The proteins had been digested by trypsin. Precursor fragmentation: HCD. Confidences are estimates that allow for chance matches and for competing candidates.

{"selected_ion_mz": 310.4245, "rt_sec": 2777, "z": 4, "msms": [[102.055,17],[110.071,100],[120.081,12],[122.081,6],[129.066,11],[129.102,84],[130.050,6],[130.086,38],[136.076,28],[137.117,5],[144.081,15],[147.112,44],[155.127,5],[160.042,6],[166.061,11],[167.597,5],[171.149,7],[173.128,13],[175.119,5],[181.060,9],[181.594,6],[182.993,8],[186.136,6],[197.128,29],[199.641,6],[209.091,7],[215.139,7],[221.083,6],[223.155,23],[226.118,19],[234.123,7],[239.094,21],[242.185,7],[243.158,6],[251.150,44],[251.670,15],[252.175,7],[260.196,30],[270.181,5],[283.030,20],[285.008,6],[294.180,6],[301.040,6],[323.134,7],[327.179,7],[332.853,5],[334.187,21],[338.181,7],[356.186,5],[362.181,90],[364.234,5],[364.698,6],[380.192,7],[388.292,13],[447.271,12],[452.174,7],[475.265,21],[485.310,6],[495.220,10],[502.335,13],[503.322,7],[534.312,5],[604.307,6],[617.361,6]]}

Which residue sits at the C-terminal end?
Lysine (K)

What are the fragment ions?
a1 (102.055) | imm(H) (110.071) | y1-H2O (129.102) | y1-NH3 (130.086) | y1 (147.112) | b3-H2O++ (181.594) | y3-NH3++ (186.136) | a2 (215.139) | int. IH-CO (223.155) | y2-H2O (242.185) | y4-NH3++ (243.158) | int. IH (251.150) | y4++ (251.670) | y2 (260.196) | y8+++ (332.853) | b3-H2O (362.181) | int. IHL (364.234) | y6-H2O++ (364.698) | b3 (380.192) | y3 (388.292) | b4-H2O (475.265) | y4-NH3 (485.310) | int. HLEN[Deamidated] (495.220) | y4 (502.335) | b5-H2O (604.307) | y5 (617.361)

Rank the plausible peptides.
1) EIHLEN[Deamidated]NKLK: 90%
2) EIHLENN[Deamidated]KLK: 5%

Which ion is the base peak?
The peak at m/z 110.071 comes from imm(H), that is, the immonium ion of histidine.

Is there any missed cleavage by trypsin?
Number missed: 1, directly after K8.

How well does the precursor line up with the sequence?
The m/z calculates to 310.4239, so the error is +1.8 ppm.